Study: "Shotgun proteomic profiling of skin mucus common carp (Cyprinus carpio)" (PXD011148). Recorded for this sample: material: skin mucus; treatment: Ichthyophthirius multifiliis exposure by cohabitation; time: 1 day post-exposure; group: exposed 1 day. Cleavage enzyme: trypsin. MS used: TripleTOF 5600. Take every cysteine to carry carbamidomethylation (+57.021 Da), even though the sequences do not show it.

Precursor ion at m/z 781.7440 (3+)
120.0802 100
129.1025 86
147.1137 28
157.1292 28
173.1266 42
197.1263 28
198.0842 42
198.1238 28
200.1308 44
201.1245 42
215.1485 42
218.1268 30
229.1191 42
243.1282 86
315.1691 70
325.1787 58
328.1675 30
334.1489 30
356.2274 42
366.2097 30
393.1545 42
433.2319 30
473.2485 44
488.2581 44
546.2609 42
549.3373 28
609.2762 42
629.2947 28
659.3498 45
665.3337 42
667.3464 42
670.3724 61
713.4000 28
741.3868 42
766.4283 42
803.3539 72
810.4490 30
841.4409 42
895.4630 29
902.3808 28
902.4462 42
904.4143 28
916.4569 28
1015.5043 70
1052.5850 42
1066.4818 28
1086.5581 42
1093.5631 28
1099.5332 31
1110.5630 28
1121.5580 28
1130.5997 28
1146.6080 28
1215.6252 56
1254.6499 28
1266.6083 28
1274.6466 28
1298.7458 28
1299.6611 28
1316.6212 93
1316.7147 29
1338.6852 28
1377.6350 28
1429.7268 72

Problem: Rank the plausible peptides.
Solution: TVNIIEIMITEALVEADGHFK
Assignment confidence: almost certain, 99%
Lower-ranked matches: none

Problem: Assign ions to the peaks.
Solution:
| m/z | ion |
|---|---|
| 147.1137 | y_1 |
| 488.2581 | y_4 |
| 803.3539 | y_7 |
| 902.4462 | y_8 |
| 1015.5043 | y_9 |
| 1086.5581 | y_10 |
| 1429.7268 | y_13 |
| 201.1245 | b_2 |
| 315.1691 | b_3 |
| 670.3724 | b_6 |
| 129.1025 | y_1-18 |
| 766.4283 | b_7-17 |
| 173.1266 | a_2 |
| 120.0802 | imm. F |

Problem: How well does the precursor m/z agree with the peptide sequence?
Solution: Since the calculated m/z is 781.7470, the error works out to -3.8 ppm.

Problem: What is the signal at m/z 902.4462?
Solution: You are looking at y_8 at m/z 902.4462, which corresponds to the last 8 residues (VEADGHFK), charge 1+.

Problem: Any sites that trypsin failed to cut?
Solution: No, none.